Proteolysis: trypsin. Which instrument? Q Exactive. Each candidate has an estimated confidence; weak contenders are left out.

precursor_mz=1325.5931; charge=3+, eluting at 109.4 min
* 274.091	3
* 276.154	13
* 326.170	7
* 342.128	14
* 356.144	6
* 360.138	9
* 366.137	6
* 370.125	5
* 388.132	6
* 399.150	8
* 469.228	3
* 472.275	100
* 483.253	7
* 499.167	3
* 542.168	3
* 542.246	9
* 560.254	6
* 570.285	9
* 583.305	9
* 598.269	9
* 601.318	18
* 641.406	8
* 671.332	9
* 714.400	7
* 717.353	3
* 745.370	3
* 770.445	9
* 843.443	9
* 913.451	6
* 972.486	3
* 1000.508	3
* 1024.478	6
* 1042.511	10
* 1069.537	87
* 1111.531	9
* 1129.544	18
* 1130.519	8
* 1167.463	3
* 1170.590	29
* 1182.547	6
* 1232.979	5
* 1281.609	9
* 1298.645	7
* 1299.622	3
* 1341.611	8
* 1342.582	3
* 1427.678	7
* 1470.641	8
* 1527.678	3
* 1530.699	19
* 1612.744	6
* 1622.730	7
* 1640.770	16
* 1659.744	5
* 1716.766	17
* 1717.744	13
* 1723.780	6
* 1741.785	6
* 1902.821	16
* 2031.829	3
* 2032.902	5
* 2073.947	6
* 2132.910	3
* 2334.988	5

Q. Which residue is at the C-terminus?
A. Lysine (K).

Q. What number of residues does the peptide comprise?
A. The peptide has 37 residues.

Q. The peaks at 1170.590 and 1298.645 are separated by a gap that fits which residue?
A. Gap 128.055: glutamine (Q), residue mass 128.059.

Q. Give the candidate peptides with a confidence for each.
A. {"ETEVTKGPAESPDEGITTTEGEGECEQTPEELEPVEK": "99%"}

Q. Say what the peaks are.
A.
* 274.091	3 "?"
* 276.154	13 "y2"
* 326.170	7 "int EPV"
* 342.128	14 "b3-H2O"
* 356.144	6 "int PEE"
* 360.138	9 "b3"
* 366.137	6 "?"
* 370.125	5 "?"
* 388.132	6 "?"
* 399.150	8 "int PDEG"
* 469.228	3 "int PEEL"
* 472.275	100 "y4"
* 483.253	7 "?"
* 499.167	3 "?"
* 542.168	3 "?"
* 542.246	9 "b5-H2O"
* 560.254	6 "b5"
* 570.285	9 "?"
* 583.305	9 "y5-H2O"
* 598.269	9 "int PEELE"
* 601.318	18 "y5"
* 641.406	8 "?"
* 671.332	9 "?"
* 714.400	7 "y6"
* 717.353	3 "?"
* 745.370	3 "b7"
* 770.445	9 "?"
* 843.443	9 "y7"
* 913.451	6 "b9"
* 972.486	3 "y8"
* 1000.508	3 "?"
* 1024.478	6 "?"
* 1042.511	10 "b10"
* 1069.537	87 "y9"
* 1111.531	9 "b11-H2O"
* 1129.544	18 "b11"
* 1130.519	8 "?"
* 1167.463	3 "?"
* 1170.590	29 "y10"
* 1182.547	6 "?"
* 1232.979	5 "?"
* 1281.609	9 "y11-NH3"
* 1298.645	7 "y11"
* 1299.622	3 "?"
* 1341.611	8 "b13"
* 1342.582	3 "?"
* 1427.678	7 "y12"
* 1470.641	8 "b14"
* 1527.678	3 "b15"
* 1530.699	19 "y13"
* 1612.744	6 "?"
* 1622.730	7 "?"
* 1640.770	16 "b16"
* 1659.744	5 "y14"
* 1716.766	17 "y15"
* 1717.744	13 "?"
* 1723.780	6 "b17-H2O"
* 1741.785	6 "?"
* 1902.821	16 "y17"
* 2031.829	3 "?"
* 2032.902	5 "?"
* 2073.947	6 "?"
* 2132.910	3 "y19"
* 2334.988	5 "y21"

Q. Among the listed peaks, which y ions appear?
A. y2, y4, y5, y6, y7, y8, y9, y10, y11, y12, y13, y14, y15, y17, y19 and y21.

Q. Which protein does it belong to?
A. Microtubule-associated protein 1B (EGK_16567, G7MU92, Macaca mulatta), residues 881 to 917; the same sequence is also encoded elsewhere (other genes: 1).

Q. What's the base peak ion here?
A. m/z 472.275 is y4: the last 4 residues (PVEK), charge 1+.